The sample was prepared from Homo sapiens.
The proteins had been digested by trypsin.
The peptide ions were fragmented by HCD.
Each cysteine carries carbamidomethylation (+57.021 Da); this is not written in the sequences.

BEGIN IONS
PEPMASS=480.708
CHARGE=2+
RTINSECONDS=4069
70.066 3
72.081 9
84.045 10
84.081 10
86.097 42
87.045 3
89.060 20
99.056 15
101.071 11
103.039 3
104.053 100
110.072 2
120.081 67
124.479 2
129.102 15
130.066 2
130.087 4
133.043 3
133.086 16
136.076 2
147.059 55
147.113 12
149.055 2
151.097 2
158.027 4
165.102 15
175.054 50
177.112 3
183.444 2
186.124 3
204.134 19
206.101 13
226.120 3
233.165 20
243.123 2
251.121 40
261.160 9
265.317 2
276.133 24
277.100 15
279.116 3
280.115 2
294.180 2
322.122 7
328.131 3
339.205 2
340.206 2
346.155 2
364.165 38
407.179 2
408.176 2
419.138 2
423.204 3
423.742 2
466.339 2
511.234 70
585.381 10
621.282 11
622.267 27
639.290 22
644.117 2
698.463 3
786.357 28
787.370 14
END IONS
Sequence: [+43.0058]-MFQFCGK 99%
Modifications: carbamylation on the N-terminus; Molecular formula: C42H61N11O11S2; Matched intensity: 65%; Organism: Homo sapiens; Order taken from the database: none
Fragment matches:
m/z 84.045: imm Q-NH3
m/z 84.081: imm K-NH3
m/z 101.071: imm Q
m/z 104.053: imm M
m/z 120.081: imm F
m/z 129.102: y(1)-H2O
m/z 130.087: y(1)-NH3
m/z 133.043: imm C(cam)
m/z 147.059: a(1)
m/z 147.113: y(1)
m/z 175.054: b(1)
m/z 186.124: y(2)-H2O
m/z 204.134: y(2)
m/z 276.133: FQ internal
m/z 322.122: b(2)
m/z 346.155: y(3)-H2O
m/z 364.165: y(3)
m/z 423.204: FQF internal
m/z 511.234: y(4)
m/z 622.267: y(5)-NH3
m/z 639.290: y(5)
m/z 786.357: y(6)